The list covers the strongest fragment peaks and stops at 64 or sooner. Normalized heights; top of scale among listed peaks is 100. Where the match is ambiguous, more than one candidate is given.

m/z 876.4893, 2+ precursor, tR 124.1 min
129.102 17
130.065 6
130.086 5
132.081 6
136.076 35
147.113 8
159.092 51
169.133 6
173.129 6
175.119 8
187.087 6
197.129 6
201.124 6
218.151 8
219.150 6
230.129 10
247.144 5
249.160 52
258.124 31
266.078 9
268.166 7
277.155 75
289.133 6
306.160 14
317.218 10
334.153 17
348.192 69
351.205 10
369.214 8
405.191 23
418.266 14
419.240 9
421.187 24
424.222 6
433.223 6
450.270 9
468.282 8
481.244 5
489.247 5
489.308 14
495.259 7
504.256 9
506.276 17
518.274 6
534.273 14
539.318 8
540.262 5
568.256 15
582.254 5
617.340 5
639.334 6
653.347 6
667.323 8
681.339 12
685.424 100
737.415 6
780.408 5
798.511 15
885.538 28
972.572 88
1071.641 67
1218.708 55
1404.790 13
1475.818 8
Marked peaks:
685.424 y7
972.572 y10
277.155 b2
348.192 b3
1071.641 y11
1218.708 y12
249.160 a2
159.092 immonium W
136.076 immonium Y
258.124 int(AW)
885.538 y9
421.187 int(YAW)
405.191 int(AWF)
129.102 y1-H2O
506.276 a4
334.153 int(WF)
568.256 int(YAWF)
798.511 y8
534.273 b4
306.160 int(WF-CO)
418.266 y4
489.308 y5
1404.790 y13
681.339 b5
230.129 int(AW-CO)
317.218 y3
468.282 int(PVATV)
1475.818 y14
147.113 y1
369.214 int(PVAT)
539.318 int(PVATVA)
218.151 y2
268.166 int(PVA)
169.133 int(PV-CO)
433.223 int(WFV)
201.124 y2-NH3
219.150 int(FV-CO)
653.347 a5
197.129 int(PV)
780.408 b6
130.086 y1-NH3
247.144 int(FV)
Peptide call: IYAWFVSSIPVATVAK (confident)
Mods: none
Molecular formula: C86H130N18O21
Calculated mass: 1750.9658 Da
Error: -1.0 ppm
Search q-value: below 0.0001
From protein: Protein HTATIP2 (NEMVEDRAFT_v1g244837, A7SF50)
Position in protein: 196-211
Organism: Nematostella vectensis
Observed mass: 1750.964 Da
Order taken from the database: I1-Y2, P10-V11

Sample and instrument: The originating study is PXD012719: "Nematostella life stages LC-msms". The sample comes from Nematostella vectensis. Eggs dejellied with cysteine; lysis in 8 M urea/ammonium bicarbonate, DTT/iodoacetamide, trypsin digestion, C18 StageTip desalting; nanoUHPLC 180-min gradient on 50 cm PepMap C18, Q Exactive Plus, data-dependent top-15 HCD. Protease used: trypsin. The fragments were produced by HCD.